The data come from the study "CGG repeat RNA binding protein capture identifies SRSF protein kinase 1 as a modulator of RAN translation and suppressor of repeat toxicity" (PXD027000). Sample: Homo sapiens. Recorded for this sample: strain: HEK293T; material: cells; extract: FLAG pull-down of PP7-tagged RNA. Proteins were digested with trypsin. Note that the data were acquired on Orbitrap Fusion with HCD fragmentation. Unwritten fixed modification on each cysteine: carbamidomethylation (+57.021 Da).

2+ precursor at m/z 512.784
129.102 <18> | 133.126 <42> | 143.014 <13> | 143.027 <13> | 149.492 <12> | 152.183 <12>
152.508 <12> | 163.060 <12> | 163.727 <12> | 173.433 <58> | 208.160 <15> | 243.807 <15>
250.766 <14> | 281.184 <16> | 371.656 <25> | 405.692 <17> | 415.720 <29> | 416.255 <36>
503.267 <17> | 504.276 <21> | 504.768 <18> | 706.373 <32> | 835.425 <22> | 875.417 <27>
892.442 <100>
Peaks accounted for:
mz,ion
208.160,y2 +GK[+4.0251]
706.373,y7
835.425,y8 +E
892.442,y9 +G
133.126,y1-H2O
875.417,y9-NH3
504.276,prec-NH3²⁺
Ranking:
1. K[+4.0251]GEGAQNQGK[+4.0251] | 85%
Modifications: a SILAC label on K1 and a SILAC label on K10
Formula: C40H61[2H]8N15O16
Calculated monoisotopic mass: 1023.5549 Da
Cleavages seen: 4 of 9
Protein match: Ribosome-binding protein 1 (RRBP1, Q9P2E9)
Neutral mass: 1023.553 Da